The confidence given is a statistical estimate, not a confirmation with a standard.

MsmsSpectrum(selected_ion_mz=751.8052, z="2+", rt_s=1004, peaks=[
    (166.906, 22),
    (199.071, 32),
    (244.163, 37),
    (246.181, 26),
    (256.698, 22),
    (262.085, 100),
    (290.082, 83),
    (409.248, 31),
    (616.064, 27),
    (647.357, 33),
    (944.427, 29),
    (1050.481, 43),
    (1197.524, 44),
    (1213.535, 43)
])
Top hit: C(+57.02)EYC(+57.02)NEHTYVK
Match probability: 99%
PTMs: carbamidomethylation on C1 and carbamidomethylation on C4
Formula: C63H91N17O22S2
Monoisotopic mass: 1501.5966 Da
Share of listed intensity explained: 63%
Cleavages seen: 5 of 10
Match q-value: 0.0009
Neutral mass: 1501.596 Da
Order not fixed by the main ion series: C1-E2, C4-E6, H7-T8, V10-K11
Interpreted peaks: {"y2": 246.181, "a2": 262.085, "b2": 290.082, "y3": 409.248, "y5": 647.357, "y8": 1050.481, "y9": 1213.535}

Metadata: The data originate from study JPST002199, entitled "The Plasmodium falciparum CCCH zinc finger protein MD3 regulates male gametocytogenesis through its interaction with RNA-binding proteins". Sample conditions: organism: Plasmodium falciparum. Digested with trypsin. Fragmentation by HCD.